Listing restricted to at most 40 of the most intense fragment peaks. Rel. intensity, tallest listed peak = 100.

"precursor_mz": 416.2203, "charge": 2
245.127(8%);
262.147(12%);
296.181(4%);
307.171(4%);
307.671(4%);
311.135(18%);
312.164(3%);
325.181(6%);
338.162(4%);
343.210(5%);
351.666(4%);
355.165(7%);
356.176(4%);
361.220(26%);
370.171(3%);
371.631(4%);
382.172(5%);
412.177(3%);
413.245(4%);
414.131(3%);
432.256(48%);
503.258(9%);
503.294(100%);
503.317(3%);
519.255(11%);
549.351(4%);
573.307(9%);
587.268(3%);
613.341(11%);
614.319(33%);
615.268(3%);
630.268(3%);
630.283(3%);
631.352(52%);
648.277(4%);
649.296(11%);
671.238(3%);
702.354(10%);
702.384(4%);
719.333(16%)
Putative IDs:
1) EAQAAVSR (prob. 0.99)
PTMs: none
Formula: C33H58N12O13
Calculated monoisotopic mass: 830.4246 Da
Precursor error: +1.7 ppm
Cleavages seen: 6 of 7
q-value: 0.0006
Protein match: Probable coniferyl aldehyde dehydrogenase (calB, Q9A777)
Fragment annotation:
y2-NH3	245.127
y2	262.147
y6-H2O²⁺	307.171
y6-NH3²⁺	307.671
b3-H2O	311.135
y3-H2O	343.210
y3	361.220
b4-H2O	382.172
y4	432.256
y5	503.294
y6-H2O	613.341
y6-NH3	614.319
y6	631.352
y7	702.384

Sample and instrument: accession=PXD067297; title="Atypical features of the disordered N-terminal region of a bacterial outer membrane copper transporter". The sample under study is from Caulobacter vibrioides NA1000. Conditions of this sample: strain: NA1000; medium: PYE. Digestion enzyme: trypsin. These spectra were measured on timsTOF Pro.